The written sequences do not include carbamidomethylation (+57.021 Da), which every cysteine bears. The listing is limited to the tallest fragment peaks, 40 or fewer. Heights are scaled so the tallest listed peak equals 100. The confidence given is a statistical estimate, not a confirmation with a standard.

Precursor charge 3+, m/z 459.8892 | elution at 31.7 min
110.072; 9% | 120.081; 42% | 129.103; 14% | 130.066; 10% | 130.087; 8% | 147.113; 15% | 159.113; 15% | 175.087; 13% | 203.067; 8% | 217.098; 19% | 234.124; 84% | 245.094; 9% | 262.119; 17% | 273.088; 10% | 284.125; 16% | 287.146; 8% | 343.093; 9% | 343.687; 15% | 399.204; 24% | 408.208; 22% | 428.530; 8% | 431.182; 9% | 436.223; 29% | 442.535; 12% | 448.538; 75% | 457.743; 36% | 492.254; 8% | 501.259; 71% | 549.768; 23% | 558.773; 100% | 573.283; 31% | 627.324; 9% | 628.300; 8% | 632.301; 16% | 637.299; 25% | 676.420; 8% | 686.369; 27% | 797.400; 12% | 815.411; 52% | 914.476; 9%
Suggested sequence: NFDSVELHGTMK
Assignment confidence: very high, 99%
PTMs: none | Chemical formula: C59H92N16O20S | Calculated monoisotopic mass: 1376.6395 Da | Precursor error: +4.6 ppm | Explained intensity: 72% | Backbone bonds with an ion: 8 of 11 | From protein: WD repeat-containing protein 20 (WDR20, Q8TBZ3) | Precursor neutral mass: 1376.646 Da
Labelled peaks: 147.113 y1; 436.223 y4; 573.283 y5; 287.146 y5²⁺; 686.369 y6; 343.687 y6²⁺; 815.411 y7; 408.208 y7²⁺; 914.476 y8; 457.743 y8²⁺; 501.259 y9²⁺; 558.773 y10²⁺; 262.119 b2; 129.103 y1-H2O; 130.087 y1-NH3; 797.400 y7-H2O; 399.204 y7-H2O²⁺; 492.254 y9-H2O²⁺; 549.768 y10-H2O²⁺; 245.094 b2-NH3; 234.124 a2; 203.067 internal DS; 110.072 H immonium; 120.081 F immonium

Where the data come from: Species: Homo sapiens. The fragments were produced by HCD.